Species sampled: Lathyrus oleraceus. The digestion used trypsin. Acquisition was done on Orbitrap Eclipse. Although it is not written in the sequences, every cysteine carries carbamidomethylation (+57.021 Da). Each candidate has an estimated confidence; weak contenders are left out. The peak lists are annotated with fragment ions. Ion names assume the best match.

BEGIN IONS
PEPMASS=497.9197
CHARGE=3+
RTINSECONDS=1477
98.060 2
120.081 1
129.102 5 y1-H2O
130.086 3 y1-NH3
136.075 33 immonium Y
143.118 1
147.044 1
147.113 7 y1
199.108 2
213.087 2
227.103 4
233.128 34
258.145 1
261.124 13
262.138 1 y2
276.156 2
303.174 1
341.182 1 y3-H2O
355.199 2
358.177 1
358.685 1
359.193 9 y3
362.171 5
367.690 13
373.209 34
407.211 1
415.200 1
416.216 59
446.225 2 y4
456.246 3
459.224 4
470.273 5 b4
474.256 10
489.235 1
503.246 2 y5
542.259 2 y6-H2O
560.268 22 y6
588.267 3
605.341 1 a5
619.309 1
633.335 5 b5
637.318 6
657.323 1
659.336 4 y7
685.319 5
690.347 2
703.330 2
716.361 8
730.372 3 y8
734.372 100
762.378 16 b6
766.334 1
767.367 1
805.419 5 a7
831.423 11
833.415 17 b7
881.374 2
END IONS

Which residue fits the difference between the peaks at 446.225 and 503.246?
Peak-to-peak difference 57.021; matches glycine (G), residue mass 57.021.

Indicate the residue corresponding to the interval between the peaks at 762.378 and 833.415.
Between the peaks lies a gap of 71.037, matching alanine (A), for which the residue mass is 71.037.

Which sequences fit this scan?
IRAEYEAVGGSPDK
Probability correct: 99%
Probably co-isolated: YPPYTPEK, 2+, precursor 497.75. Ions: b2 261.124 | y2 276.156 | b3 358.177 | y3 373.209 | y4 474.256 | y5 637.318 | y6 734.372 | y7 831.423